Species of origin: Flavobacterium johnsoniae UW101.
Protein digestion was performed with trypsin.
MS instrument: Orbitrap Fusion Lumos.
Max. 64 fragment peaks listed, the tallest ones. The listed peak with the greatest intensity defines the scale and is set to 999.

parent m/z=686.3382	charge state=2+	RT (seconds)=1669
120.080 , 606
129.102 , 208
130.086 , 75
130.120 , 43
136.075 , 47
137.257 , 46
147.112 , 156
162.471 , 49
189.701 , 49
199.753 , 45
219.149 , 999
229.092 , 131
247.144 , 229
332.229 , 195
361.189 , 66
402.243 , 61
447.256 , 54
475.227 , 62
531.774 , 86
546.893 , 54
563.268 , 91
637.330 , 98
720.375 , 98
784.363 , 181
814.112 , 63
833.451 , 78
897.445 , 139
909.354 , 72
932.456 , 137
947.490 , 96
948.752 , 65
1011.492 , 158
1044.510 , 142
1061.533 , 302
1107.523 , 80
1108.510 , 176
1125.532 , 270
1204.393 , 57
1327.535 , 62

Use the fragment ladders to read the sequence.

Converting the precursor at m/z 686.3382 (2+) to neutral mass gives 1370.662 Da.

Stepping through the y ions from the C-terminus, beginning from water plus a proton (19.018):
y1 147.112: +128.094 = K
y3 332.229: +185.117 = a gap that could be G + K
y4 447.256: +115.027 = D
y5 637.330: +190.074 = W(+3.99)
y6 784.363: +147.033 = M(+15.99)
y7 897.445: +113.082 = L/I
y8 1011.492: +114.047 = N
y9 1125.532: +114.040 = N
Intact peptide (MH+) less the final y ion: 246.14 = a gap that could be F + V

b ions: N-terminus first, starting mass one proton (1.007):
b2 247.144: +246.137 = a gap that could be F + V
b3 361.189: +114.045 = N
b4 475.227: +114.038 = N

So far the sequence reads <gap 246.137>NNLM[Oxidation]W[Trp->Kynurenin]D<gap 185.117>K, with masses in place of the unread parts. Read L as L or I.

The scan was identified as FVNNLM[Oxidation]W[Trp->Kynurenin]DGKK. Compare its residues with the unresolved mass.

Gap 246.137 -> FV (246.137)
Gap 185.117 -> GK (185.116)
The whole peptide comes to 1370.665 Da, against 1370.662 measured.

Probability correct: 90%
Interpreted peaks:
y1: 147.112
y3: 332.229
y4: 447.256
y5: 637.330
y6: 784.363
y7: 897.445
y8: 1011.492
y9: 1125.532
y9^2: 563.268
b2: 247.144
b3: 361.189
b4: 475.227
y1-H2O: 129.102
y1-NH3: 130.086
y7-CH4SO: 833.451
y8-CH4SO: 947.490
y9-CH4SO: 1061.533
y9-H2O: 1107.523
y9-NH3: 1108.510
a2: 219.149
internal-NN: 229.092
imm(F): 120.080